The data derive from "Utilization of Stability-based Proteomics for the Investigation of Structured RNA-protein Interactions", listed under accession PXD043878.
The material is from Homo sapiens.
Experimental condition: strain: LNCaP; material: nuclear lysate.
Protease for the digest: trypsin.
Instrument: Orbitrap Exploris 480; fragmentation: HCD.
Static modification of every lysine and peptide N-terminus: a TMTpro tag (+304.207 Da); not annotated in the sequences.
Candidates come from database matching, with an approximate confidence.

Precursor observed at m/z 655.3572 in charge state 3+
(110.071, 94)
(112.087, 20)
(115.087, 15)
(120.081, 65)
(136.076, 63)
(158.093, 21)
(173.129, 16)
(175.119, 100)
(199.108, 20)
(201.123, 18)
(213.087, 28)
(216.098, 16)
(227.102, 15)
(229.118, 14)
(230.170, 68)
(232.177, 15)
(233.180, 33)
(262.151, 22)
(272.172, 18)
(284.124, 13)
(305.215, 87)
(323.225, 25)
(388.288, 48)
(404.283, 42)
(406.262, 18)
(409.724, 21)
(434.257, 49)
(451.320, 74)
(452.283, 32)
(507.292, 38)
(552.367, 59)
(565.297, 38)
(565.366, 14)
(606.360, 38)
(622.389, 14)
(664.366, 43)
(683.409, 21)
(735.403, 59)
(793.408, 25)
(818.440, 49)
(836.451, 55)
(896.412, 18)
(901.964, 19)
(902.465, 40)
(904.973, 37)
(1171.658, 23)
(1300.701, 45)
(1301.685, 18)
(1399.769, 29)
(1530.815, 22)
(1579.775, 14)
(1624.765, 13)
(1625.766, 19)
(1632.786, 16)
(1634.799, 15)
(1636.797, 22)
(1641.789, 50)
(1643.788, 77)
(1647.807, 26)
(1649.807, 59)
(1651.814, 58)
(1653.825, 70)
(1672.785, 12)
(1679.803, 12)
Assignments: 175.12 = y1; 262.15 = y2; 1171.66 = y7; 1300.70 = y8; 1399.77 = y9; 1530.82 = y10; 434.26 = b1; 565.30 = b2; 664.37 = b3; 793.41 = b4; 896.41 = b5; 158.09 = y1-NH3; 406.26 = a1; 112.09 = immonium R-NH3; 120.08 = immonium F; 305.22 = cleaved tag
Possible peptides: {"EMVECFNKISR": "very high, 99%"}
Calculated monoisotopic mass: 1963.0516 Da | Precursor mass error: -0.9 ppm | Intensity explained: 28% | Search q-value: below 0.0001 | Taxon: Homo sapiens